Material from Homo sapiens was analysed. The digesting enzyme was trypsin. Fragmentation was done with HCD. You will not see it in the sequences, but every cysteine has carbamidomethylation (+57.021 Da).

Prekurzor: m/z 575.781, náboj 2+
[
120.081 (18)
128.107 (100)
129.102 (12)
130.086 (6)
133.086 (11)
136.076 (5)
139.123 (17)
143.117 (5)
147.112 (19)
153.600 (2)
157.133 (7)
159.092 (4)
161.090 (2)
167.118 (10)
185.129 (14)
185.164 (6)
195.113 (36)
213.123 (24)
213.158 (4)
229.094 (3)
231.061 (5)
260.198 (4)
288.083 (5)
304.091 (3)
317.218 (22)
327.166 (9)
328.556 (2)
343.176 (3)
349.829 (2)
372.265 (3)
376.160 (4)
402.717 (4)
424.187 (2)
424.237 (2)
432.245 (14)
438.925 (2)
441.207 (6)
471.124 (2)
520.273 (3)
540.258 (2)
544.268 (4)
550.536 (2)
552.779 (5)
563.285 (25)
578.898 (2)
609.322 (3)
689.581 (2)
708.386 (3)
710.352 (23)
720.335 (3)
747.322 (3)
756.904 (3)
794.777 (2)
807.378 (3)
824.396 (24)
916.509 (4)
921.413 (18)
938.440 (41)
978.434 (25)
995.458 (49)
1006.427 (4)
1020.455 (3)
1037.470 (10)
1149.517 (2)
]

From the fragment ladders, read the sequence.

Neutral mass 1149.547 Da (precursor m/z 575.781, 2+).

Take water plus a proton (19.018) as the start and read the y series from the C-terminus:
y1 147.112: +128.094 = K
y2 260.198: +113.086 = L/I
y3 317.218: +57.020 = G
y4 432.245: +115.027 = D
y5 563.285: +131.040 = M
y6 710.352: +147.067 = F
y7 824.396: +114.044 = N
y8 938.440: +114.044 = N
y9 995.458: +57.018 = G
Mass difference, last y ion to MH+: 155.10 = L/I with the terminal +42.01

We read the b series from the N-terminus, starting from a proton (1.007):
b? 213.123: +212.116 = residues not identified by this step
b? 327.166: +114.043 = N
b? 441.207: +114.041 = N

Answer: the peptide is [Acetyl]-IGNNFMDGLK, with calculated mass 1149.549 Da. The ladders do not distinguish L from I.

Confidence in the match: almost certain
Peak identities:
- y1, 147.112
- y2, 260.198
- y3, 317.218
- y4, 432.245
- y5, 563.285
- y6, 710.352
- y7, 824.396
- y8, 938.440
- y9, 995.458
- b2, 213.123
- b3, 327.166
- b4, 441.207
- y1-H2O, 129.102
- y1-NH3, 130.086
- y8-NH3, 921.413
- y9-NH3, 978.434
- b2-H2O, 195.113
- b4-NH3, 424.187
- a1, 128.107
- a2, 185.129
- int. NN, 229.094
- int. NNF, 376.160
- immonium F, 120.081